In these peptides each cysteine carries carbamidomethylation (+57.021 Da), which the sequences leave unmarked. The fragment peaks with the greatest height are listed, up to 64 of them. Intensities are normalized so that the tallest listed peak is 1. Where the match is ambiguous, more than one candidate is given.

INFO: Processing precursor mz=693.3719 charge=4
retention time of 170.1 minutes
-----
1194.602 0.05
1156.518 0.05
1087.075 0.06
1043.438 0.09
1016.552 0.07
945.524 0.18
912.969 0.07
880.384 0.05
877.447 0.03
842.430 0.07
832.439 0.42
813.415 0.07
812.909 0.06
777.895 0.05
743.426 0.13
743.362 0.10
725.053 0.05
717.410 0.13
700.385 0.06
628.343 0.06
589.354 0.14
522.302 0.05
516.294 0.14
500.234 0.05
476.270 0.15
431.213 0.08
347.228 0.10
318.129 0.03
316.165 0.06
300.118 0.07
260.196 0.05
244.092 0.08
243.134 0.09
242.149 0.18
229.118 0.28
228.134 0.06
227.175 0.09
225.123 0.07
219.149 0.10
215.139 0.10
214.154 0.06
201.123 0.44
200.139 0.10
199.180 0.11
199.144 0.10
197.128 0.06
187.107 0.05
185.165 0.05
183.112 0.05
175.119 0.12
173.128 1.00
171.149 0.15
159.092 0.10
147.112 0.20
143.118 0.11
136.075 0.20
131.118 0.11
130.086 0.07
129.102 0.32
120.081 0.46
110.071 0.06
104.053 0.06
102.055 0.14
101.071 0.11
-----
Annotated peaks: 101.071 (Imm-Q); 102.055 (Imm-E); 120.081 (Imm-F); 129.102 (y1-H2O); 130.086 (y1-NH3); 136.075 (Imm-Y); 147.112 (y1); 173.128 (a2); 183.112 (b2-H2O); 201.123 (b2); 214.154 (internal-QL-CO); 215.139 (internal-EL-CO); 225.123 (internal-EL-H2O); 229.118 (internal-LD); 242.149 (internal-QL); 243.134 (internal-EL); 244.092 (internal-DQ); 300.118 (internal-STE-H2O); 318.129 (internal-STE); 347.228 (y3); 431.213 (internal-LSTE); 476.270 (y4); 500.234 (b5-H2O); 589.354 (y5); 700.385 (y6-NH3); 717.410 (y6); 832.439 (y7); 877.447 (b15^2+); 912.969 (b16^2+); 945.524 (y8); 1016.552 (y9)
Rank 1: SLSTELFKLKNAYEEALDQLETVK selected as M+1
Certainty: strong, 90%
Calculated mass: 2768.4484 Da
From protein: Myosin-3 (MYH3, P11055)
Residues: 1477-1500
Organism: Homo sapiens
Precursor neutral mass: 2769.458 Da (M+1 peak)
Order not shown by the fragments: S1-L2, S3-E15, T22-V23

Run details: In terms of species, the sample is from Homo sapiens. The enzyme used for digestion was trypsin. The spectra were recorded with HCD fragmentation.